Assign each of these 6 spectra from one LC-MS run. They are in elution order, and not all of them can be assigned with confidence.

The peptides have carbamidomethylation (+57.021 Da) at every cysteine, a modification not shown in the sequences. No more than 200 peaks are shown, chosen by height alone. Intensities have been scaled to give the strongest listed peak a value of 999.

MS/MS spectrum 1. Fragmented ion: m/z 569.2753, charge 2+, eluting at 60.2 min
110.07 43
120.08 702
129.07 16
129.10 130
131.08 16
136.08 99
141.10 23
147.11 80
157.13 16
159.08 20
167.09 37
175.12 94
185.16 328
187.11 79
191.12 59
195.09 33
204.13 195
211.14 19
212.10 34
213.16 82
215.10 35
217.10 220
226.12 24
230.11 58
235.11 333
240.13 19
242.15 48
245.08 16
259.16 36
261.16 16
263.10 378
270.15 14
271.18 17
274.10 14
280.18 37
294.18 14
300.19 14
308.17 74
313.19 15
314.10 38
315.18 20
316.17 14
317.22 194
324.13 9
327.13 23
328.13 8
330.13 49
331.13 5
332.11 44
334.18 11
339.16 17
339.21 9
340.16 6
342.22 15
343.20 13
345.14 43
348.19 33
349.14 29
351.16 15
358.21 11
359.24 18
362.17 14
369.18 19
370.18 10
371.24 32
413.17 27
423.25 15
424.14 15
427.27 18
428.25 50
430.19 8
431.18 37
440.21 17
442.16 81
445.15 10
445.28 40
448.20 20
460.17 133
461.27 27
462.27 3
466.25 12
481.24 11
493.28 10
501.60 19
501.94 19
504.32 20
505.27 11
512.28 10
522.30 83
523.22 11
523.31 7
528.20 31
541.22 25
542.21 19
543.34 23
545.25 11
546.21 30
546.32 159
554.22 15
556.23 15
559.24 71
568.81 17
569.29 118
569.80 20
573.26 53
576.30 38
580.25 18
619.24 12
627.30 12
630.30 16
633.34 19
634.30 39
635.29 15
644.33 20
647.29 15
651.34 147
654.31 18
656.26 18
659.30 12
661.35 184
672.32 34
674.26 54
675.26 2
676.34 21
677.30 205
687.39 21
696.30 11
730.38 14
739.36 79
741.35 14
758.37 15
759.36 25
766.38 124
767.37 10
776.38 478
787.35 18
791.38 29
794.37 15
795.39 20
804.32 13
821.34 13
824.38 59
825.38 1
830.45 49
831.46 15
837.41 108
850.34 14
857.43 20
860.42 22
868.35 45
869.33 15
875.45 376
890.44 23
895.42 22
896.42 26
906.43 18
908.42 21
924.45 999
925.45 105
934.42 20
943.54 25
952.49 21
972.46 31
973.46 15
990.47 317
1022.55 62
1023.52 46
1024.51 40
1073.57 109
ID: none found
Seems to contain ions of: LVSADEYALR (2+, m/z 568.80): 175.12 [y(1)], 213.16 [b(2)], 300.19 [b(3)], 359.24 [y(3)], 522.30 [y(4)], 651.34 [y(5)], 766.38 [y(6)], 837.41 [y(7)], 924.45 [y(8)]

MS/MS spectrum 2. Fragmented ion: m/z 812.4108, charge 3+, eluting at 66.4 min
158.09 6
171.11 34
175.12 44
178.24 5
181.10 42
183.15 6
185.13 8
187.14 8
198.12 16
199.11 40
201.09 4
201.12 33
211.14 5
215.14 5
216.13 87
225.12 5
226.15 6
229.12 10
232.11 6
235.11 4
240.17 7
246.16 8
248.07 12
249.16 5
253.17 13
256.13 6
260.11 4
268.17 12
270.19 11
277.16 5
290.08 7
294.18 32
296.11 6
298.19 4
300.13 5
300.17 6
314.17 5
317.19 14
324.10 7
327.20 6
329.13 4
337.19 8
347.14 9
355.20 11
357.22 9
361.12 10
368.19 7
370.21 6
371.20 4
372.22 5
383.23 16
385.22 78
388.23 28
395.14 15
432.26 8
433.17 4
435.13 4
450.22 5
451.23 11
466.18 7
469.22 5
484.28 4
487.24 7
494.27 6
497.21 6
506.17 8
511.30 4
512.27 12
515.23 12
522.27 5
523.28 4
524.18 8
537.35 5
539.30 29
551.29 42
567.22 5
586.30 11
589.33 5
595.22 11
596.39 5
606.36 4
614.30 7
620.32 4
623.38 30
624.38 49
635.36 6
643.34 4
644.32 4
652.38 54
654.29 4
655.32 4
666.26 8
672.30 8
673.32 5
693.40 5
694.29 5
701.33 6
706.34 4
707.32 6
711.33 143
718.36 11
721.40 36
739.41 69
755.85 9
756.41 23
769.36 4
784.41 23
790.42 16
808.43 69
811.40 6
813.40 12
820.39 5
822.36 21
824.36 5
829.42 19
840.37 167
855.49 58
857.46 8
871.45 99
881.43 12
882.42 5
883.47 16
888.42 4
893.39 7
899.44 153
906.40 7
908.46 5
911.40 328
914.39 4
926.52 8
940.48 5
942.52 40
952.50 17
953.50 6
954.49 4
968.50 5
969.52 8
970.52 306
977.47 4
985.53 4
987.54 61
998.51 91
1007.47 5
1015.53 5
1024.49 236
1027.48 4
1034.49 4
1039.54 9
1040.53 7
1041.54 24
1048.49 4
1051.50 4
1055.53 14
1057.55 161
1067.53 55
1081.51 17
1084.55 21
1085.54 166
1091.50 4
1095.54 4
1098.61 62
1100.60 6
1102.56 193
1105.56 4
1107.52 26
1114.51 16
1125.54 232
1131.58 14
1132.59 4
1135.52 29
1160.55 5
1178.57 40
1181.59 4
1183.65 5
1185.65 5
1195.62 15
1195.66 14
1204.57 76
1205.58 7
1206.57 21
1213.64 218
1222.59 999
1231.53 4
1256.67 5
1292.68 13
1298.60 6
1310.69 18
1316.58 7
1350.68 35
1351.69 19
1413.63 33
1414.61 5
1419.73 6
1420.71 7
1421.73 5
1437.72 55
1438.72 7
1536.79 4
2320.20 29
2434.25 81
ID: none found

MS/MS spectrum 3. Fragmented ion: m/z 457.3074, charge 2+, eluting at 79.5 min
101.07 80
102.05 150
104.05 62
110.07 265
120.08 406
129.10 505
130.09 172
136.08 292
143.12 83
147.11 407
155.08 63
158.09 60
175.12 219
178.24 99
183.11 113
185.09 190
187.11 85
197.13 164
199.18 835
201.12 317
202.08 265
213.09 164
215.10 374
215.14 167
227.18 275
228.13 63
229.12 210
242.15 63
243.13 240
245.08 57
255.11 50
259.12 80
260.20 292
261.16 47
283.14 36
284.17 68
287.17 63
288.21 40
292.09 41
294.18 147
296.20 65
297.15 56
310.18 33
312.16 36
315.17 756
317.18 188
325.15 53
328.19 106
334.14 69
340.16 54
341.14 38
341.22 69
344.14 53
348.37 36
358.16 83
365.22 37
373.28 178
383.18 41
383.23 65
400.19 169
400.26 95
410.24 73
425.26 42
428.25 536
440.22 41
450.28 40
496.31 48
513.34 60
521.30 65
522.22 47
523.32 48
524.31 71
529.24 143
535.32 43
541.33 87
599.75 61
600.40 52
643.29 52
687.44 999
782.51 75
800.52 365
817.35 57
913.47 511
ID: LLSNLLLK
Confidence: 98%
Ion assignments: 147.11 [y(1)], 260.20 [y(2)], 373.28 [y(3)], 600.40 [y(5)], 687.44 [y(6)], 800.52 [y(7)], 227.18 [b(2)], 428.25 [b(4)], 541.33 [b(5)], 129.10 [y(1)-H2O], 130.09 [y(1)-NH3], 782.51 [y(7)-H2O], 296.20 [b(3)-H2O], 410.24 [b(4)-H2O], 523.32 [b(5)-H2O], 524.31 [b(5)-NH3], 199.18 [a(2)], 400.26 [a(4)], 297.15 [LSN-H2O internal], 315.17 [LSN internal], 341.22 [NLL internal]

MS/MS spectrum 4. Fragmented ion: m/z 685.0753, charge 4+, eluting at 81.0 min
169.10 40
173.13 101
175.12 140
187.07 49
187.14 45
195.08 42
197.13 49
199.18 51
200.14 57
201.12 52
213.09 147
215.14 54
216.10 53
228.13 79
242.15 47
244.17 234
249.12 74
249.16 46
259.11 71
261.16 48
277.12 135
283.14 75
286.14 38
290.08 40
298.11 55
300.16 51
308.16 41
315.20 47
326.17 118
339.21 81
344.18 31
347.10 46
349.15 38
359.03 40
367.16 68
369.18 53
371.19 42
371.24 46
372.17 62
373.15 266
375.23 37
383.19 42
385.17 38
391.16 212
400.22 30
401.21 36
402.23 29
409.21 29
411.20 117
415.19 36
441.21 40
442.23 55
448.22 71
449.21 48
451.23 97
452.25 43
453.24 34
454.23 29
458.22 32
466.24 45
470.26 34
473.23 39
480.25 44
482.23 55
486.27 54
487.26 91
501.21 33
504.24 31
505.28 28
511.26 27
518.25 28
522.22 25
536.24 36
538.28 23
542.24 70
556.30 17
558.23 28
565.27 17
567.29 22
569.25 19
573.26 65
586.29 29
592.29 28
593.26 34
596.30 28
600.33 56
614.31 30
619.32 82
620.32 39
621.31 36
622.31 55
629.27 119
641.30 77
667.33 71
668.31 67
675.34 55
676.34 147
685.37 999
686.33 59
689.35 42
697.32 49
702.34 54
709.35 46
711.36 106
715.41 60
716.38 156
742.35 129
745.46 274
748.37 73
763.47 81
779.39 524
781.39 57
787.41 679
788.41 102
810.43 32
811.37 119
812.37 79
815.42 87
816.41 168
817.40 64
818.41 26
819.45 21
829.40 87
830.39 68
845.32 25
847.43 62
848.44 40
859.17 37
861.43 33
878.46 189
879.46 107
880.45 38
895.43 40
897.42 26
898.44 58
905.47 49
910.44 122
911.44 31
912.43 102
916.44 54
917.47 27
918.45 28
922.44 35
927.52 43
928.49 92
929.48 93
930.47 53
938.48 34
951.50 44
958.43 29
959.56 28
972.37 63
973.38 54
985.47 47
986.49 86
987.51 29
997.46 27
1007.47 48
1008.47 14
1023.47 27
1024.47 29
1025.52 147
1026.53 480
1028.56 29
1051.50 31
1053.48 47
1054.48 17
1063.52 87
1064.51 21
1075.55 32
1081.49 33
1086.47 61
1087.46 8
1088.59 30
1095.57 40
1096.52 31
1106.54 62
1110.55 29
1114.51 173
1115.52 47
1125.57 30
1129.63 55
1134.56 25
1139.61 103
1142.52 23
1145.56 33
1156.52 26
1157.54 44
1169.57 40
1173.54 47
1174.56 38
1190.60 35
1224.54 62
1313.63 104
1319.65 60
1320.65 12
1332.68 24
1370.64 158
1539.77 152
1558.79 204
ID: no confident match

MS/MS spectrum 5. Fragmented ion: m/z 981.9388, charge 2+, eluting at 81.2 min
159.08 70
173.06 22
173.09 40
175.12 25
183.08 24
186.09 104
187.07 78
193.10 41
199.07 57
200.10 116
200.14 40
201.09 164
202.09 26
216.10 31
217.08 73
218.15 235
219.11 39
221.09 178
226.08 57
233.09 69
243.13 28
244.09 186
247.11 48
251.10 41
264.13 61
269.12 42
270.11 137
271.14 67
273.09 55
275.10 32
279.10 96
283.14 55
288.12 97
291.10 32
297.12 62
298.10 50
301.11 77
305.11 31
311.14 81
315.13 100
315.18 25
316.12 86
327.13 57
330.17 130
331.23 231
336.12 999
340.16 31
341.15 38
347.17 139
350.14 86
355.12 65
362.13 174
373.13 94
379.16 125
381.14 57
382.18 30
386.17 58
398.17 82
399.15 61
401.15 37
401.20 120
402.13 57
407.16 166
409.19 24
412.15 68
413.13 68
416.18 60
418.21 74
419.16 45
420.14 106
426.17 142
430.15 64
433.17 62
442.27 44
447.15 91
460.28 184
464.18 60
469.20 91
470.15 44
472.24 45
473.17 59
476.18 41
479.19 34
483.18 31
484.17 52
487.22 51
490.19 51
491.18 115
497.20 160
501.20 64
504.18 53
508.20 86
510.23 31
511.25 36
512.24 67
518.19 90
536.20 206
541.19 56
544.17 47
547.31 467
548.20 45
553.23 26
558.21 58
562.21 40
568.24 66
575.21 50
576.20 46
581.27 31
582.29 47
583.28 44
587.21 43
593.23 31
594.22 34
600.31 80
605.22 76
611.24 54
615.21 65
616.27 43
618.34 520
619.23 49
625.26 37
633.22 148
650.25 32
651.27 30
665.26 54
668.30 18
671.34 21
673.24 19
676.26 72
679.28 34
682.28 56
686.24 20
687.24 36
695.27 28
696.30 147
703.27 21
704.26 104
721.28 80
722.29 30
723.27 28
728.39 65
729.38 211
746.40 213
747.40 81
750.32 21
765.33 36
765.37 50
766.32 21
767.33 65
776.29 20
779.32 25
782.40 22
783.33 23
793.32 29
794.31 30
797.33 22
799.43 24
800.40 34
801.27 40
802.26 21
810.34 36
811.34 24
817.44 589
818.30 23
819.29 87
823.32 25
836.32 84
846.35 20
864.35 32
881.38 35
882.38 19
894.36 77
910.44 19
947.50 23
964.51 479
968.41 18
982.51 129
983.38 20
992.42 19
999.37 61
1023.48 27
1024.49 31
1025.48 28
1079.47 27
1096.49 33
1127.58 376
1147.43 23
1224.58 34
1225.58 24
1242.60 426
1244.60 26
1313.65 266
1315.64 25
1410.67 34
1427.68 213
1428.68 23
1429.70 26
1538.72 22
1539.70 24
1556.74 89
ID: unknown

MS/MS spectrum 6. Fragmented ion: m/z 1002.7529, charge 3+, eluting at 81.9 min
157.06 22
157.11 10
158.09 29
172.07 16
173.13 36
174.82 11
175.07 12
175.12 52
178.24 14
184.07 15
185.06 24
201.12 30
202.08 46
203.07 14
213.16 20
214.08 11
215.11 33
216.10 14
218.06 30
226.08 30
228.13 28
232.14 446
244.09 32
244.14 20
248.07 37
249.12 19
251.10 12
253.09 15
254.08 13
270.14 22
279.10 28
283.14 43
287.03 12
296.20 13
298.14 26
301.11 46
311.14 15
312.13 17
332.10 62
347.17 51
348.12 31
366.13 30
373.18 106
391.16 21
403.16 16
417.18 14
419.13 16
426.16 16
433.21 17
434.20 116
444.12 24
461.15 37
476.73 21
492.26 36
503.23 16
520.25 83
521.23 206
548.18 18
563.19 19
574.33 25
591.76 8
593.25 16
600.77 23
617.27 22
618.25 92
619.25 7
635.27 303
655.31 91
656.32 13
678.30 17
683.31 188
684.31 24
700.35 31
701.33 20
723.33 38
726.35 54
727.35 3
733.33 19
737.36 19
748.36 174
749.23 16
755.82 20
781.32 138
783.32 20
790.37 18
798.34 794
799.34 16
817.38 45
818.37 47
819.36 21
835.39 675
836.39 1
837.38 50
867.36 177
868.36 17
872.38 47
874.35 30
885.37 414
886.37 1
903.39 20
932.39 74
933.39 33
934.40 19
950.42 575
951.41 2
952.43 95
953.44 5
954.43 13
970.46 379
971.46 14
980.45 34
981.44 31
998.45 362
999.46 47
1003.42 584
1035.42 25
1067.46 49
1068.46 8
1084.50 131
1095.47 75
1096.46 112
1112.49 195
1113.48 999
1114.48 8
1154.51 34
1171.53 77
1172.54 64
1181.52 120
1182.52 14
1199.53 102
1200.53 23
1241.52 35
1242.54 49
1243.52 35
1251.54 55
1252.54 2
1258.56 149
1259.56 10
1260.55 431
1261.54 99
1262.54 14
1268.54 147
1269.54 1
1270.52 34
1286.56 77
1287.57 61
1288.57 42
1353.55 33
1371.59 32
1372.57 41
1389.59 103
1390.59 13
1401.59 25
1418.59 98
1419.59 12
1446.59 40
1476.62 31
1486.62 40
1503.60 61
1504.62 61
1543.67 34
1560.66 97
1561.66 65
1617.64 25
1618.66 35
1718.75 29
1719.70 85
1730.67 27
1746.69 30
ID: not identified

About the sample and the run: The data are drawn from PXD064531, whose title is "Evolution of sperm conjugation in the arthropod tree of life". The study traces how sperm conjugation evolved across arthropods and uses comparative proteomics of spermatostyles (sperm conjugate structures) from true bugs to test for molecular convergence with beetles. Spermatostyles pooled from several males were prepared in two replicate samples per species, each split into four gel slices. Experimental condition: organism: Cuerna striata; material: spermatostyles (pooled from several males); extract: SDS-PAGE gel slice, in-gel tryptic digest; fraction: gel slice 3. The peptides result from digestion with trypsin. Note that the instrument was Orbitrap Fusion Lumos.